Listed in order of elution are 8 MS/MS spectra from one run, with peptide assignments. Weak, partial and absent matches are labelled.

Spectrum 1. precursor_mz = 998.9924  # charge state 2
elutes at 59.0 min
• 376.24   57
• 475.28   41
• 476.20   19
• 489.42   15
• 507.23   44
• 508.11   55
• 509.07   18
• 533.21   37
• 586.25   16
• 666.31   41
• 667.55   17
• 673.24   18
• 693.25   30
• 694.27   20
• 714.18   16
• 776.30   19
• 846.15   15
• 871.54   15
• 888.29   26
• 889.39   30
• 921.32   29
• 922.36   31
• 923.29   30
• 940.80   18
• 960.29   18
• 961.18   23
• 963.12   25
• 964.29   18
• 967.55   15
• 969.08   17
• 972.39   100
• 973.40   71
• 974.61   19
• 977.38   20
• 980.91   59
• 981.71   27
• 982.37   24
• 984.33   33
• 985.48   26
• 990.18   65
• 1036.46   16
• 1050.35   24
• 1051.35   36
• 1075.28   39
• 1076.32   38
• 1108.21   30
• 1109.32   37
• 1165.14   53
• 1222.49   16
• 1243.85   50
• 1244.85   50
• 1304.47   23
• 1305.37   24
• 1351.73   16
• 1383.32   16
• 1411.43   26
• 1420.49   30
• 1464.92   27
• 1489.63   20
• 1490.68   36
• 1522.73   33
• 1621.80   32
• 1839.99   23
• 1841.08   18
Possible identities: {"(tmt)-DLQGAMDDLDADMK(tmt) as its M+1 isotope": "70%"}
Explained peaks:
• 376.24   57 = y1
• 475.28   41 = ?
• 476.20   19 = ?
• 489.42   15 = ?
• 507.23   44 = y2
• 508.11   55 = ?
• 509.07   18 = ?
• 533.21   37 = ?
• 586.25   16 = b3
• 666.31   41 = ?
• 667.55   17 = ?
• 673.24   18 = ?
• 693.25   30 = y4
• 694.27   20 = ?
• 714.18   16 = b5
• 776.30   19 = ?
• 846.15   15 = ?
• 871.54   15 = ?
• 888.29   26 = ?
• 889.39   30 = ?
• 921.32   29 = y6
• 922.36   31 = ?
• 923.29   30 = ?
• 940.80   18 = ?
• 960.29   18 = b7
• 961.18   23 = ?
• 963.12   25 = ?
• 964.29   18 = ?
• 967.55   15 = ?
• 969.08   17 = ?
• 972.39   100 = ?
• 973.40   71 = ?
• 974.61   19 = ?
• 977.38   20 = ?
• 980.91   59 = ?
• 981.71   27 = ?
• 982.37   24 = ?
• 984.33   33 = ?
• 985.48   26 = ?
• 990.18   65 = ?
• 1036.46   16 = y7
• 1050.35   24 = ?
• 1051.35   36 = ?
• 1075.28   39 = b8
• 1076.32   38 = ?
• 1108.21   30 = ?
• 1109.32   37 = ?
• 1165.14   53 = ?
• 1222.49   16 = ?
• 1243.85   50 = ?
• 1244.85   50 = ?
• 1304.47   23 = ?
• 1305.37   24 = ?
• 1351.73   16 = ?
• 1383.32   16 = ?
• 1411.43   26 = ?
• 1420.49   30 = ?
• 1464.92   27 = ?
• 1489.63   20 = b12
• 1490.68   36 = ?
• 1522.73   33 = ?
• 1621.80   32 = ?
• 1839.99   23 = ?
• 1841.08   18 = ?

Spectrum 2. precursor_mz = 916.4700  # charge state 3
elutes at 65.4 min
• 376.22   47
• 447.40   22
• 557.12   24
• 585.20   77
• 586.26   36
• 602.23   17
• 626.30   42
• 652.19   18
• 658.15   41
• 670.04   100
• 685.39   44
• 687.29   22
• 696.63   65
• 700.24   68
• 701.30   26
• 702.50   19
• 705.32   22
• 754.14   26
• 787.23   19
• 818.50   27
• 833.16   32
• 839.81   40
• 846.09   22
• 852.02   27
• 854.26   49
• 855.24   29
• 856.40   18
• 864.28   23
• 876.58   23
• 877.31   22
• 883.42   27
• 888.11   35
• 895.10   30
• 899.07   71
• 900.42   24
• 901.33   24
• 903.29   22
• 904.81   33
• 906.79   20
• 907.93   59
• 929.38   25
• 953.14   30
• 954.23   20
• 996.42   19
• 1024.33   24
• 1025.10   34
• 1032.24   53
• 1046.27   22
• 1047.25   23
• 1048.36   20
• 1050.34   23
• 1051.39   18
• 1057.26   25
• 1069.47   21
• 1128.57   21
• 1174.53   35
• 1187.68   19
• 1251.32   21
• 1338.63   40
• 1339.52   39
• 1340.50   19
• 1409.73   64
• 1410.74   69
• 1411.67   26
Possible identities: {"(tmt)-SSLYSSPVNSSAPLAEDIDPELAR": "90%"}
Mods: a TMT 6/10/11-plex tag on the N-terminus
Molecular formula: C116[13C]4H192N29[15N]O43
Calculated mass: 2746.3864 Da
Matched intensity: 38%
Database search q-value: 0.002
Source protein: Hepatocyte growth factor-regulated tyrosine kinase substrate (HGS, O14964)
Specificity: one end was not made by the enzyme
Explained peaks:
• 376.22   47 = a2
• 447.40   22 = ?
• 557.12   24 = ?
• 585.20   77 = y5
• 586.26   36 = y5 13C
• 602.23   17 = ?
• 626.30   42 = ?
• 652.19   18 = ?
• 658.15   41 = ?
• 670.04   100 = y12²⁺
• 685.39   44 = ?
• 687.29   22 = ?
• 696.63   65 = ?
• 700.24   68 = y6
• 701.30   26 = y6 13C
• 702.50   19 = ?
• 705.32   22 = y13²⁺ or b12²⁺
• 754.14   26 = b13²⁺
• 787.23   19 = ?
• 818.50   27 = ?
• 833.16   32 = ?
• 839.81   40 = ?
• 846.09   22 = b15²⁺
• 852.02   27 = ?
• 854.26   49 = b6
• 855.24   29 = b6 13C
• 856.40   18 = ?
• 864.28   23 = ?
• 876.58   23 = ?
• 877.31   22 = ?
• 883.42   27 = ?
• 888.11   35 = ?
• 895.10   30 = ?
• 899.07   71 = y17²⁺
• 900.42   24 = ?
• 901.33   24 = ?
• 903.29   22 = ?
• 904.81   33 = ?
• 906.79   20 = ?
• 907.93   59 = ?
• 929.38   25 = ?
• 953.14   30 = ?
• 954.23   20 = ?
• 996.42   19 = ?
• 1024.33   24 = b18²⁺
• 1025.10   34 = ?
• 1032.24   53 = ?
• 1046.27   22 = ?
• 1047.25   23 = ?
• 1048.36   20 = ?
• 1050.34   23 = b8
• 1051.39   18 = b8 13C
• 1057.26   25 = y9
• 1069.47   21 = ?
• 1128.57   21 = y10
• 1174.53   35 = ?
• 1187.68   19 = ?
• 1251.32   21 = ?
• 1338.63   40 = y12 or b11
• 1339.52   39 = ?
• 1340.50   19 = ?
• 1409.73   64 = y13 or b12
• 1410.74   69 = ?
• 1411.67   26 = ?

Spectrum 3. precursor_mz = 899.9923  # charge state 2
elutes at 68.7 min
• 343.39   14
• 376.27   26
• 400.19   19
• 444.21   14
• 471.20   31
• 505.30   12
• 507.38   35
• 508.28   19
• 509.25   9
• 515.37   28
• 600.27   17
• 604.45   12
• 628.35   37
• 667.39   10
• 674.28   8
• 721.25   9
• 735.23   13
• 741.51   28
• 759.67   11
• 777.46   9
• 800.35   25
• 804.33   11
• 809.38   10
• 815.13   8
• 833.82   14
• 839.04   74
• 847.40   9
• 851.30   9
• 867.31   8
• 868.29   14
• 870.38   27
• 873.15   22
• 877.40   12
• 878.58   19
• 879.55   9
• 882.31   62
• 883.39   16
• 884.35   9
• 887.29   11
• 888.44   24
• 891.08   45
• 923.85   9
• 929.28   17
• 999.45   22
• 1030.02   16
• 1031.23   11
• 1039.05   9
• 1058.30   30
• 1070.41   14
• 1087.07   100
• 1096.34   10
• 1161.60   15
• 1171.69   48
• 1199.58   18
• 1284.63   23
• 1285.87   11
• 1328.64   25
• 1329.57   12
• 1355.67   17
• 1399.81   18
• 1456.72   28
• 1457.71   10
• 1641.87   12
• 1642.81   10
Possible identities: {"(tmt)-LTAIIEEAEEAPGAR": "99%"}
Mods: a TMT 6/10/11-plex tag on the N-terminus
Molecular formula: C75[13C]4H132N19[15N]O27
Calculated mass: 1797.9675 Da
Matched intensity: 42%
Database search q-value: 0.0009
Source protein: Epiplakin (EPPK1, P58107)
Explained peaks:
• 343.39   14 = ?
• 376.27   26 = ?
• 400.19   19 = y4
• 444.21   14 = b2
• 471.20   31 = y5
• 505.30   12 = ?
• 507.38   35 = ?
• 508.28   19 = ?
• 509.25   9 = ?
• 515.37   28 = b3
• 600.27   17 = y6
• 604.45   12 = ?
• 628.35   37 = b4
• 667.39   10 = ?
• 674.28   8 = ?
• 721.25   9 = ?
• 735.23   13 = ?
• 741.51   28 = b5
• 759.67   11 = ?
• 777.46   9 = ?
• 800.35   25 = y8
• 804.33   11 = ?
• 809.38   10 = ?
• 815.13   8 = ?
• 833.82   14 = ?
• 839.04   74 = ?
• 847.40   9 = ?
• 851.30   9 = ?
• 867.31   8 = ?
• 868.29   14 = ?
• 870.38   27 = b6
• 873.15   22 = ?
• 877.40   12 = ?
• 878.58   19 = ?
• 879.55   9 = ?
• 882.31   62 = ?
• 883.39   16 = ?
• 884.35   9 = ?
• 887.29   11 = ?
• 888.44   24 = ?
• 891.08   45 = precursor-H2O²⁺
• 923.85   9 = ?
• 929.28   17 = y9
• 999.45   22 = b7
• 1030.02   16 = ?
• 1031.23   11 = ?
• 1039.05   9 = ?
• 1058.30   30 = y10
• 1070.41   14 = ?
• 1087.07   100 = ?
• 1096.34   10 = ?
• 1161.60   15 = ?
• 1171.69   48 = y11
• 1199.58   18 = b9
• 1284.63   23 = y12
• 1285.87   11 = ?
• 1328.64   25 = b10
• 1329.57   12 = b10 13C
• 1355.67   17 = y13
• 1399.81   18 = b11
• 1456.72   28 = y14
• 1457.71   10 = y14 13C
• 1641.87   12 = ?
• 1642.81   10 = ?

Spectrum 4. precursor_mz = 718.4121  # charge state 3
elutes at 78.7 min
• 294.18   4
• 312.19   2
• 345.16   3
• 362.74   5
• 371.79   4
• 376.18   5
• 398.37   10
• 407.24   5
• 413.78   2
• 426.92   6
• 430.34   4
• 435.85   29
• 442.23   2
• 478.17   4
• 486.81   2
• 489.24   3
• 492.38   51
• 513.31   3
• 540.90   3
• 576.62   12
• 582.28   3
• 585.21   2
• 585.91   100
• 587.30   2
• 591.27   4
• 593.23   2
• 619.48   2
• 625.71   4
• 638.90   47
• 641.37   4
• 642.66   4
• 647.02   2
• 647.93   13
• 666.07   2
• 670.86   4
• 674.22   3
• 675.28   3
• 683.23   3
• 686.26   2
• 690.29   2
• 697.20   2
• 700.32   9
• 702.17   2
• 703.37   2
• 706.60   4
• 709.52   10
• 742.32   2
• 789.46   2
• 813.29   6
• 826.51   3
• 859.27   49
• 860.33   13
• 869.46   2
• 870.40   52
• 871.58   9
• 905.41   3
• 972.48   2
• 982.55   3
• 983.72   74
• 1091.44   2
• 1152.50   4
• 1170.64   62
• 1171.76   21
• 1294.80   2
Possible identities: {"(tmt)-IVAQTAGIPTLPWSGSGLR": "99%"}
Mods: a TMT 6/10/11-plex tag on the N-terminus
Molecular formula: C95[13C]4H162N25[15N]O27
Calculated mass: 2152.2207 Da
Matched intensity: 81%
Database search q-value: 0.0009
Source protein: Acetyl-CoA carboxylase 1 (ACACA, Q13085)
Specificity: one end was not made by the enzyme
Explained peaks:
• 294.18   4 = ?
• 312.19   2 = ?
• 345.16   3 = y3
• 362.74   5 = ?
• 371.79   4 = ?
• 376.18   5 = ?
• 398.37   10 = ?
• 407.24   5 = ?
• 413.78   2 = ?
• 426.92   6 = ?
• 430.34   4 = ?
• 435.85   29 = b7²⁺
• 442.23   2 = b2
• 478.17   4 = ?
• 486.81   2 = y9²⁺
• 489.24   3 = y5
• 492.38   51 = b8²⁺
• 513.31   3 = b3
• 540.90   3 = b9²⁺
• 576.62   12 = y11-H2O²⁺ or y6
• 582.28   3 = ?
• 585.21   2 = ?
• 585.91   100 = y11²⁺
• 587.30   2 = ?
• 591.27   4 = b10²⁺
• 593.23   2 = ?
• 619.48   2 = ?
• 625.71   4 = ?
• 638.90   47 = b11-H2O²⁺
• 641.37   4 = b4
• 642.66   4 = ?
• 647.02   2 = ?
• 647.93   13 = b11²⁺
• 666.07   2 = ?
• 670.86   4 = y13²⁺
• 674.22   3 = ?
• 675.28   3 = ?
• 683.23   3 = ?
• 686.26   2 = ?
• 690.29   2 = ?
• 697.20   2 = ?
• 700.32   9 = ?
• 702.17   2 = ?
• 703.37   2 = ?
• 706.60   4 = y14²⁺
• 709.52   10 = ?
• 742.32   2 = b5
• 789.46   2 = b13²⁺
• 813.29   6 = ?
• 826.51   3 = ?
• 859.27   49 = y8
• 860.33   13 = y8 13C
• 869.46   2 = ?
• 870.40   52 = b7
• 871.58   9 = b7 13C
• 905.41   3 = ?
• 972.48   2 = y9
• 982.55   3 = ?
• 983.72   74 = b8
• 1091.44   2 = ?
• 1152.50   4 = ?
• 1170.64   62 = y11
• 1171.76   21 = y11 13C
• 1294.80   2 = b11

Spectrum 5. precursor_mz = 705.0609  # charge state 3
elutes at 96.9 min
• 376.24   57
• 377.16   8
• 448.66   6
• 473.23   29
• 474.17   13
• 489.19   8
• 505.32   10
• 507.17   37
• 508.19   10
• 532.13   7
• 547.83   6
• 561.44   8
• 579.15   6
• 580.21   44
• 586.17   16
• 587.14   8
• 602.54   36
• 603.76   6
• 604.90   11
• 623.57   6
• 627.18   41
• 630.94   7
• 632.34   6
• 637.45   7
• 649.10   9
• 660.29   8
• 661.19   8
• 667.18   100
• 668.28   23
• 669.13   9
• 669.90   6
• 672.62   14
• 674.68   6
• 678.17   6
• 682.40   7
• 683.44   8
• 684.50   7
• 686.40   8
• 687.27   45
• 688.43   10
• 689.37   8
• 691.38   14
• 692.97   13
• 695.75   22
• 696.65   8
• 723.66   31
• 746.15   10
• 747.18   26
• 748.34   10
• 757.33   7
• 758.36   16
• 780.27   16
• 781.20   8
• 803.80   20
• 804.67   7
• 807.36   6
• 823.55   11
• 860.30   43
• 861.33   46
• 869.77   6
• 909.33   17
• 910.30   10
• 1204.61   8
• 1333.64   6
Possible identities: {"(tmt)-SPIGYLPFVEIC(cam)MK(tmt) as its M+1 isotope": "99%"}
Mods: a TMT 6/10/11-plex tag on the N-terminus, carbamidomethylation on C12 and a TMT 6/10/11-plex tag on K14
Molecular formula: C93[13C]8H160N18[15N]2O24S2
Calculated mass: 2111.1565 Da
Matched intensity: 50%
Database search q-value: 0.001
Source protein: Vacuolar protein sorting-associated protein 16 homolog (VPS16, Q9H269)
Explained peaks:
• 376.24   57 = y1
• 377.16   8 = y1 13C
• 448.66   6 = ?
• 473.23   29 = ?
• 474.17   13 = ?
• 489.19   8 = y2-H2O
• 505.32   10 = ?
• 507.17   37 = y2
• 508.19   10 = y2 13C
• 532.13   7 = ?
• 547.83   6 = ?
• 561.44   8 = ?
• 579.15   6 = ?
• 580.21   44 = ?
• 586.17   16 = ?
• 587.14   8 = ?
• 602.54   36 = b9²⁺
• 603.76   6 = ?
• 604.90   11 = ?
• 623.57   6 = ?
• 627.18   41 = y8²⁺
• 630.94   7 = ?
• 632.34   6 = ?
• 637.45   7 = ?
• 649.10   9 = y3-H2O
• 660.29   8 = ?
• 661.19   8 = ?
• 667.18   100 = y3
• 668.28   23 = y3 13C
• 669.13   9 = ?
• 669.90   6 = ?
• 672.62   14 = ?
• 674.68   6 = ?
• 678.17   6 = ?
• 682.40   7 = ?
• 683.44   8 = y9²⁺
• 684.50   7 = ?
• 686.40   8 = ?
• 687.27   45 = ?
• 688.43   10 = ?
• 689.37   8 = ?
• 691.38   14 = ?
• 692.97   13 = ?
• 695.75   22 = ?
• 696.65   8 = ?
• 723.66   31 = b11²⁺
• 746.15   10 = ?
• 747.18   26 = b5
• 748.34   10 = b5 13C
• 757.33   7 = ?
• 758.36   16 = ?
• 780.27   16 = y4
• 781.20   8 = y4 13C
• 803.80   20 = b12²⁺
• 804.67   7 = ?
• 807.36   6 = ?
• 823.55   11 = ?
• 860.30   43 = b6
• 861.33   46 = ?
• 869.77   6 = ?
• 909.33   17 = y5
• 910.30   10 = y5 13C
• 1204.61   8 = ?
• 1333.64   6 = ?

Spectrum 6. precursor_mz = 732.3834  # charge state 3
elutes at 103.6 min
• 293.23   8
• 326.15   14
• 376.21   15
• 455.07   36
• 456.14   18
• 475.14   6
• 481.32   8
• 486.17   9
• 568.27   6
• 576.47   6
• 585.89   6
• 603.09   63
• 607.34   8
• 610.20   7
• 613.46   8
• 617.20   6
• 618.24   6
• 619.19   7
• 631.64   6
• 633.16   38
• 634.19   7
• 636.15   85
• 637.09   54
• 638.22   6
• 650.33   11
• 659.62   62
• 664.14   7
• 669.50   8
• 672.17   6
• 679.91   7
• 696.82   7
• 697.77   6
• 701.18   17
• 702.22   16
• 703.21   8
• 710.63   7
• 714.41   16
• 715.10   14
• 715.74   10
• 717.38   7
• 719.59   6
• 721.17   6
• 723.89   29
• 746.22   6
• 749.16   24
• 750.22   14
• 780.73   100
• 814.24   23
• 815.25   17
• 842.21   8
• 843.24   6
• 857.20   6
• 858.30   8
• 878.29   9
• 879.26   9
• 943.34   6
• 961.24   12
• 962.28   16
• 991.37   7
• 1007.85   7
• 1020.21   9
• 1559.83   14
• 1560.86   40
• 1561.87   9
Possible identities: {"(tmt)-SGVEVLFNELEIPVEEY": "90%"}
Mods: a TMT 6/10/11-plex tag on the N-terminus
Molecular formula: C98[13C]4H156N19[15N]O33
Calculated mass: 2194.1248 Da
Matched intensity: 49%
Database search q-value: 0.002
Source protein: Unconventional myosin-Ib (MYO1B, O43795)
Specificity: one end was not made by the enzyme
Explained peaks:
• 293.23   8 = ?
• 326.15   14 = ?
• 376.21   15 = ?
• 455.07   36 = b3-H2O
• 456.14   18 = ?
• 475.14   6 = ?
• 481.32   8 = ?
• 486.17   9 = ?
• 568.27   6 = ?
• 576.47   6 = ?
• 585.89   6 = ?
• 603.09   63 = b9²⁺
• 607.34   8 = ?
• 610.20   7 = ?
• 613.46   8 = ?
• 617.20   6 = ?
• 618.24   6 = ?
• 619.19   7 = ?
• 631.64   6 = ?
• 633.16   38 = ?
• 634.19   7 = ?
• 636.15   85 = y5
• 637.09   54 = ?
• 638.22   6 = ?
• 650.33   11 = b10-H2O²⁺
• 659.62   62 = b10²⁺
• 664.14   7 = ?
• 669.50   8 = ?
• 672.17   6 = ?
• 679.91   7 = ?
• 696.82   7 = ?
• 697.77   6 = ?
• 701.18   17 = b5
• 702.22   16 = ?
• 703.21   8 = ?
• 710.63   7 = ?
• 714.41   16 = ?
• 715.10   14 = ?
• 715.74   10 = ?
• 717.38   7 = ?
• 719.59   6 = ?
• 721.17   6 = ?
• 723.89   29 = b11²⁺
• 746.22   6 = ?
• 749.16   24 = y6
• 750.22   14 = y6 13C
• 780.73   100 = b12²⁺
• 814.24   23 = b6
• 815.25   17 = ?
• 842.21   8 = ?
• 843.24   6 = ?
• 857.20   6 = ?
• 858.30   8 = ?
• 878.29   9 = y7 or b14²⁺
• 879.26   9 = ?
• 943.34   6 = ?
• 961.24   12 = b7
• 962.28   16 = ?
• 991.37   7 = y8
• 1007.85   7 = ?
• 1020.21   9 = ?
• 1559.83   14 = b12
• 1560.86   40 = ?
• 1561.87   9 = ?

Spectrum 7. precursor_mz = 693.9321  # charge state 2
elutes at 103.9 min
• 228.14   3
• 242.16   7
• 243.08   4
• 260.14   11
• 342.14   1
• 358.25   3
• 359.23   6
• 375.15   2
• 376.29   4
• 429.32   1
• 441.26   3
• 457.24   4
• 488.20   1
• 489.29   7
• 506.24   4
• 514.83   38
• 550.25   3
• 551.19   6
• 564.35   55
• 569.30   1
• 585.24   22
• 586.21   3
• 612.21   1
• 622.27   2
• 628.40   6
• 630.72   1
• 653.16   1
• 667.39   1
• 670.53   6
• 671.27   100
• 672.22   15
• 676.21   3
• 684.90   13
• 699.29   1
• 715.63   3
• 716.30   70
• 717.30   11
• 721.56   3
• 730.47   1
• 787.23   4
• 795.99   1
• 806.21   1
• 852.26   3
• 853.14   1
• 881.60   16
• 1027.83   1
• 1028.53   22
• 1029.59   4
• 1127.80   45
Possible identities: {"(tmt)-LNTIPLFVQL": "99%"}
Mods: a TMT 6/10/11-plex tag on the N-terminus
Molecular formula: C64[13C]4H112N13[15N]O16
Calculated mass: 1385.8485 Da
Matched intensity: 63%
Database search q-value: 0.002
Specificity: one end was not made by the enzyme
Explained peaks:
• 228.14   3 = ?
• 242.16   7 = y2-H2O
• 243.08   4 = ?
• 260.14   11 = y2
• 342.14   1 = ?
• 358.25   3 = ?
• 359.23   6 = y3
• 375.15   2 = ?
• 376.29   4 = ?
• 429.32   1 = ?
• 441.26   3 = ?
• 457.24   4 = b2
• 488.20   1 = ?
• 489.29   7 = y4-NH3
• 506.24   4 = y4
• 514.83   38 = ?
• 550.25   3 = ?
• 551.19   6 = ?
• 564.35   55 = ?
• 569.30   1 = ?
• 585.24   22 = ?
• 586.21   3 = ?
• 612.21   1 = ?
• 622.27   2 = ?
• 628.40   6 = ?
• 630.72   1 = ?
• 653.16   1 = ?
• 667.39   1 = ?
• 670.53   6 = ?
• 671.27   100 = b4
• 672.22   15 = b4 13C
• 676.21   3 = ?
• 684.90   13 = precursor-H2O²⁺
• 699.29   1 = ?
• 715.63   3 = ?
• 716.30   70 = y6
• 717.30   11 = y6 13C
• 721.56   3 = ?
• 730.47   1 = ?
• 787.23   4 = ?
• 795.99   1 = ?
• 806.21   1 = ?
• 852.26   3 = ?
• 853.14   1 = ?
• 881.60   16 = b6
• 1027.83   1 = ?
• 1028.53   22 = b7
• 1029.59   4 = b7 13C
• 1127.80   45 = b8

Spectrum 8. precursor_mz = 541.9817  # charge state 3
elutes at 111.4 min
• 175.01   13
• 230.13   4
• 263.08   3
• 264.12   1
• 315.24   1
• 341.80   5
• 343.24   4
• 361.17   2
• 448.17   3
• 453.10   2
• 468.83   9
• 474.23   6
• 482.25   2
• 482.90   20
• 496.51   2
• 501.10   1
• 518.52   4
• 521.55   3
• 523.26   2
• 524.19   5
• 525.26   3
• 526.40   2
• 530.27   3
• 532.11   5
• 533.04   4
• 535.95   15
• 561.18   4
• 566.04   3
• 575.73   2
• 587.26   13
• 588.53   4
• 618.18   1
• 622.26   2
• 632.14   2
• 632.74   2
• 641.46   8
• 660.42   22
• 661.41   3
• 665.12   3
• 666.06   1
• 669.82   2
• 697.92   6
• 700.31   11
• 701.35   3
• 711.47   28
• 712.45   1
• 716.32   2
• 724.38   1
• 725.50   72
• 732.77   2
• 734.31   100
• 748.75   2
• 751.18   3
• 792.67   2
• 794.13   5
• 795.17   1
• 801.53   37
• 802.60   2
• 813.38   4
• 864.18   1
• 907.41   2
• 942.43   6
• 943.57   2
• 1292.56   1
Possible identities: {"(tmt)-LMLLLEVISGER and a sodium ion in place of a proton (+21.982 Da), position not fixed by the fragments": "90%"}
Explained peaks:
• 175.01   13 = y1
• 230.13   4 = ?
• 263.08   3 = ?
• 264.12   1 = ?
• 315.24   1 = ?
• 341.80   5 = ?
• 343.24   4 = b1
• 361.17   2 = y3
• 448.17   3 = y4
• 453.10   2 = ?
• 468.83   9 = ?
• 474.23   6 = b2
• 482.25   2 = ?
• 482.90   20 = b6²⁺
• 496.51   2 = ?
• 501.10   1 = ?
• 518.52   4 = ?
• 521.55   3 = ?
• 523.26   2 = ?
• 524.19   5 = ?
• 525.26   3 = ?
• 526.40   2 = ?
• 530.27   3 = ?
• 532.11   5 = ?
• 533.04   4 = ?
• 535.95   15 = precursor-H2O³⁺
• 561.18   4 = y5
• 566.04   3 = ?
• 575.73   2 = ?
• 587.26   13 = b3
• 588.53   4 = ?
• 618.18   1 = ?
• 622.26   2 = ?
• 632.14   2 = ?
• 632.74   2 = ?
• 641.46   8 = y11²⁺
• 660.42   22 = y6 or b10²⁺
• 661.41   3 = ?
• 665.12   3 = ?
• 666.06   1 = ?
• 669.82   2 = ?
• 697.92   6 = ?
• 700.31   11 = b4
• 701.35   3 = b4 13C
• 711.47   28 = ?
• 712.45   1 = ?
• 716.32   2 = b11-H2O²⁺
• 724.38   1 = ?
• 725.50   72 = b11²⁺
• 732.77   2 = ?
• 734.31   100 = ?
• 748.75   2 = ?
• 751.18   3 = ?
• 792.67   2 = ?
• 794.13   5 = ?
• 795.17   1 = ?
• 801.53   37 = ?
• 802.60   2 = ?
• 813.38   4 = b5
• 864.18   1 = ?
• 907.41   2 = y8-NH3
• 942.43   6 = ?
• 943.57   2 = ?
• 1292.56   1 = ?

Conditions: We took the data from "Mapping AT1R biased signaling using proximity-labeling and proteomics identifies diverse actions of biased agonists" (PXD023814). The material is from Homo sapiens. Sample conditions: material: cells (streptavidin-enriched proximity-labeled proteins); genotype: doxycycline-inducible AT1R-APEX overexpression; extract: biotin-streptavidin enrichment; method: TMT multiplexed labeling, Orbitrap. The digesting enzyme was trypsin. How were the ions fragmented? By CID. Expect fragment mass errors of up to 0.5 m/z.